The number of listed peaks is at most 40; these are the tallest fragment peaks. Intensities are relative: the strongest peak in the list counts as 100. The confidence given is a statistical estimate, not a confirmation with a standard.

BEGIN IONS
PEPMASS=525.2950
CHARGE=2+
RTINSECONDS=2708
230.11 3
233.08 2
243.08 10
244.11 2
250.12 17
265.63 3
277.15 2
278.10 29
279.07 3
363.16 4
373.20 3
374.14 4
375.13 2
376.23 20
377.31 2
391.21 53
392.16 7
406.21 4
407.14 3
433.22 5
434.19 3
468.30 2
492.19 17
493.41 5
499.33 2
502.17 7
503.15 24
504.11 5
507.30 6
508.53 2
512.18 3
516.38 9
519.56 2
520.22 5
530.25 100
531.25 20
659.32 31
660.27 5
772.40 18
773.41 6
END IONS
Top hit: NYLEPGK(+229.16) - almost certain, 99%
Modifications: a TMT 6/10/11-plex tag on K7 | Chemical formula: C45[13C]4H77N10[15N]O14 | Theoretical neutral mass: 1048.5756 Da | Precursor mass error: -0.1 ppm | Backbone bonds with an ion: 6 of 6 | Species: Homo sapiens | Observed mass: 1048.575 Da | Order taken from the database: none
Ion assignments: 250.12 a2, 278.10 b2, 363.16 a3, 373.20 b3-18, 374.14 b3-17, 376.23 y1, 377.31 y1 iso1, 391.21 b3, 392.16 b3 iso1, 433.22 y2, 468.30 y6^2, 492.19 a4, 502.17 b4-18, 503.15 b4-17, 504.11 b4-17 iso1, 516.38 precursor-18^2, 520.22 b4, 530.25 y3, 531.25 y3 iso1, 659.32 y4, 660.27 y4 iso1, 772.40 y5, 773.41 y5 iso1

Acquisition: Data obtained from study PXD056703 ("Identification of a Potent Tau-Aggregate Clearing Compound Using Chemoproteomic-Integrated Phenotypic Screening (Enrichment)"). Organism(s): Homo sapiens. Sample conditions: strain: SH-SY5Y; material: cell lysate; extract: streptavidin enrichment of probe-labelled proteins. Protease for the digest: trypsin. The spectra come from Orbitrap Fusion Lumos, and fragmentation was by CID. Fragments were measured at unit resolution, so match them within 0.5 m/z.